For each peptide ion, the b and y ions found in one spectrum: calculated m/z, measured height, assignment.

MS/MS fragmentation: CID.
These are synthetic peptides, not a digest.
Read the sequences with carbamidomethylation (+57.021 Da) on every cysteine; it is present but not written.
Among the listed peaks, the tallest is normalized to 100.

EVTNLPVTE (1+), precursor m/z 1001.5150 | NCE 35
<peaks>
- 330.166	2% <b_3>
- 348.177	1% <y_3>
- 444.209	4% <b_4>
- 445.229	100% <y_4>
- 557.293	46% <b_5>
- 558.313	12% <y_5>
- 654.346	7% <b_6>
- 672.356	6% <y_6>
- 753.414	28% <b_7>
- 773.404	14% <y_7>
- 854.462	53% <b_8>
- 872.472	4% <y_8>
</peaks>

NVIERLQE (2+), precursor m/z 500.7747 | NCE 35
<peaks>
- 148.060	3% <y_1>
- 214.119	31% <b_2>
- 276.119	4% <y_2>
- 327.203	17% <b_3>
- 389.203	3% <y_3>
- 394.219	6% <y_6++>
- 427.248	20% <b_7++>
- 443.753	5% <y_7++>
- 456.245	24% <b_4>
- 545.304	6% <y_4>
- 612.346	3% <b_5>
- 674.347	29% <y_5>
- 725.430	11% <b_6>
- 787.431	100% <y_6>
- 853.489	14% <b_7>
</peaks>

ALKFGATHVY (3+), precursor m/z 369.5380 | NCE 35
<peaks>
- 157.115	14% <b_3++>
- 182.081	5% <y_1>
- 185.128	7% <b_2>
- 281.150	10% <y_2>
- 294.679	2% <b_6++>
- 295.650	2% <y_5++>
- 413.732	11% <b_8++>
- 460.292	2% <b_4>
- 461.743	100% <y_8++>
- 463.266	7% <b_9++>
- 517.313	3% <b_5>
- 518.285	63% <y_9++>
- 590.293	1% <y_5>
- 647.315	1% <y_6>
- 794.383	4% <y_7>
</peaks>

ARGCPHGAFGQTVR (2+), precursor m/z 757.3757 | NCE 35
<peaks>
- 228.146	4% <b_2>
- 274.187	4% <y_2>
- 285.167	9% <b_3>
- 368.669	7% <b_7++>
- 375.235	4% <y_3>
- 404.188	13% <b_8++>
- 445.198	29% <b_4>
- 477.722	7% <b_9++>
- 486.754	11% <y_9++>
- 503.294	7% <y_4>
- 506.233	7% <b_10++>
- 535.281	16% <y_10++>
- 542.250	7% <b_5>
- 560.315	24% <y_5>
- 570.262	27% <b_11++>
- 615.296	4% <y_11++>
- 620.786	24% <b_12++>
- 643.807	31% <y_12++>
- 670.320	20% <b_13++>
- 679.309	44% <b_6>
- 707.383	31% <y_6>
- 721.857	11% <y_13++>
- 736.331	27% <b_7>
- 778.421	22% <y_7>
- 807.368	22% <b_8>
- 835.442	91% <y_8>
- 954.436	27% <b_9>
- 972.501	16% <y_9>
- 1011.458	13% <b_10>
- 1069.554	100% <y_10>
- 1139.516	18% <b_11>
- 1229.584	11% <y_11>
- 1240.564	7% <b_12>
- 1286.606	60% <y_12>
- 1339.632	47% <b_13>
</peaks>

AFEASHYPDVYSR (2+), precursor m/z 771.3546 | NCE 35
<peaks>
- 348.155	3% <b_3>
- 419.193	2% <b_4>
- 425.214	5% <y_3>
- 452.203	2% <b_8++>
- 506.225	2% <b_5>
- 518.746	6% <y_8++>
- 524.283	35% <y_4>
- 562.262	6% <y_9++>
- 597.781	13% <y_10++>
- 639.310	4% <y_5>
- 640.783	3% <b_11++>
- 643.283	18% <b_6>
- 662.302	12% <y_11++>
- 684.299	3% <b_12++>
- 735.836	10% <y_12++>
- 736.362	100% <y_6>
- 806.347	49% <b_7>
- 899.426	50% <y_7>
- 1018.427	18% <b_9>
- 1036.485	26% <y_8>
- 1117.495	5% <b_10>
- 1123.517	15% <y_9>
- 1194.554	5% <y_10>
- 1280.558	3% <b_11>
- 1323.596	2% <y_11>
- 1367.590	2% <b_12>
</peaks>

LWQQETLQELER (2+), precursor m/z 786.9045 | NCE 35
<peaks>
- 300.171	23% <b_2>
- 304.162	17% <y_2>
- 417.246	27% <y_3>
- 428.229	21% <b_3>
- 509.264	3% <y_8++>
- 546.288	65% <y_4>
- 556.288	12% <b_4>
- 573.293	2% <y_9++>
- 637.323	63% <y_10++>
- 674.347	91% <y_5>
- 685.330	36% <b_5>
- 730.362	27% <y_11++>
- 888.479	100% <y_7>
- 899.462	31% <b_7>
- 1017.521	72% <y_8>
- 1027.521	26% <b_8>
- 1145.580	97% <y_9>
- 1156.563	20% <b_9>
- 1269.647	21% <b_10>
- 1273.638	55% <y_10>
- 1398.690	20% <b_11>
</peaks>

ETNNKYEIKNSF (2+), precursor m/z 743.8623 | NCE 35
<peaks>
- 253.118	4% <y_2>
- 367.161	16% <y_3>
- 440.196	2% <b_7++>
- 459.183	4% <b_4>
- 495.256	73% <y_4>
- 496.738	16% <b_8++>
- 560.785	16% <b_9++>
- 571.796	7% <y_9++>
- 587.278	16% <b_5>
- 608.340	100% <y_5>
- 617.807	60% <b_10++>
- 628.817	20% <y_10++>
- 661.323	51% <b_11++>
- 679.341	49% <y_11++>
- 750.342	7% <b_6>
- 879.384	44% <b_7>
- 900.446	56% <y_7>
- 992.468	76% <b_8>
- 1028.541	16% <y_8>
- 1120.563	42% <b_9>
- 1142.584	7% <y_9>
- 1256.627	4% <y_10>
</peaks>

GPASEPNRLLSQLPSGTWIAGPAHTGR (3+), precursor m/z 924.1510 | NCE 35
<peaks>
- 319.672	4% <y_6++>
- 333.188	7% <y_3>
- 348.183	5% <y_7++>
- 383.701	3% <y_8++>
- 440.243	3% <y_9++>
- 442.193	4% <b_5>
- 470.247	12% <y_4>
- 518.283	12% <b_10++>
- 533.283	7% <y_10++>
- 539.246	3% <b_6>
- 541.284	4% <y_5>
- 561.799	3% <b_11++>
- 583.807	2% <y_11++>
- 612.318	9% <y_12++>
- 625.828	19% <b_12++>
- 638.337	35% <y_6>
- 653.289	2% <b_7>
- 655.834	2% <y_13++>
- 682.370	27% <b_13++>
- 695.358	100% <y_7>
- 704.360	60% <y_14++>
- 730.896	3% <b_14++>
- 760.902	16% <y_15++>
- 766.395	89% <y_8>
- 774.412	5% <b_15++>
- 802.923	6% <b_16++>
- 809.390	14% <b_8>
- 824.931	7% <y_16++>
- 853.447	21% <b_17++>
- 868.447	9% <y_17++>
- 879.480	42% <y_9>
- 946.487	16% <b_18++>
- 981.531	8% <y_19++>
- 1003.029	22% <b_19++>
- 1035.558	16% <b_10>
- 1038.547	39% <b_20++>
- 1059.582	11% <y_20++>
- 1065.559	25% <y_10>
- 1067.058	25% <b_21++>
- 1115.584	2% <b_22++>
- 1116.603	5% <y_21++>
- 1122.590	8% <b_11>
- 1151.103	10% <b_23++>
- 1165.130	34% <y_22++>
- 1166.607	29% <y_11>
- 1219.632	3% <b_24++>
- 1223.628	13% <y_12>
- 1229.651	7% <y_23++>
- 1250.649	17% <b_12>
- 1270.156	8% <b_25++>
- 1273.167	6% <y_24++>
- 1298.667	5% <b_26++>
- 1308.686	5% <y_25++>
- 1310.660	7% <y_13>
- 1363.733	42% <b_13>
- 1407.713	63% <y_14>
- 1520.797	4% <y_15>
- 1547.818	2% <b_15>
- 1604.839	2% <b_16>
- 1705.887	2% <b_17>
- 1891.966	2% <b_18>
</peaks>

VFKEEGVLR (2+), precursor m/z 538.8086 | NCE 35
<peaks>
- 175.119	3% <y_1>
- 247.144	7% <b_2>
- 288.203	4% <y_2>
- 375.239	4% <b_3>
- 387.271	3% <y_3>
- 415.740	100% <y_7++>
- 444.293	19% <y_4>
- 489.274	48% <y_8++>
- 504.282	15% <b_4>
- 573.336	29% <y_5>
- 633.324	5% <b_5>
- 702.378	61% <y_6>
- 789.414	2% <b_7>
- 830.473	36% <y_7>
- 902.498	3% <b_8>
- 977.541	2% <y_8>
</peaks>

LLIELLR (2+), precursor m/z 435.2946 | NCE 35
<peaks>
- 175.119	2% <y_1>
- 227.175	38% <b_2>
- 288.203	5% <y_2>
- 322.211	11% <y_5++>
- 340.259	6% <b_3>
- 378.753	1% <y_6++>
- 401.287	7% <y_3>
- 469.302	3% <b_4>
- 530.330	26% <y_4>
- 582.386	3% <b_5>
- 643.414	100% <y_5>
- 695.470	2% <b_6>
- 756.498	3% <y_6>
</peaks>

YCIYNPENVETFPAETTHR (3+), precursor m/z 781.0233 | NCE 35
<peaks>
- 324.101	18% <b_2>
- 437.185	13% <b_3>
- 479.741	2% <y_8++>
- 514.273	2% <y_4>
- 530.265	1% <y_9++>
- 594.786	2% <y_10++>
- 600.249	4% <b_4>
- 643.316	2% <y_5>
- 644.320	2% <y_11++>
- 701.341	4% <y_12++>
- 714.292	14% <b_5>
- 811.344	24% <b_6>
- 871.411	42% <y_15++>
- 952.942	93% <y_16++>
- 958.474	5% <y_8>
- 1009.484	100% <y_17++>
- 1054.430	2% <b_8>
- 1059.522	4% <y_9>
- 1089.500	3% <y_18++>
- 1188.564	3% <y_10>
</peaks>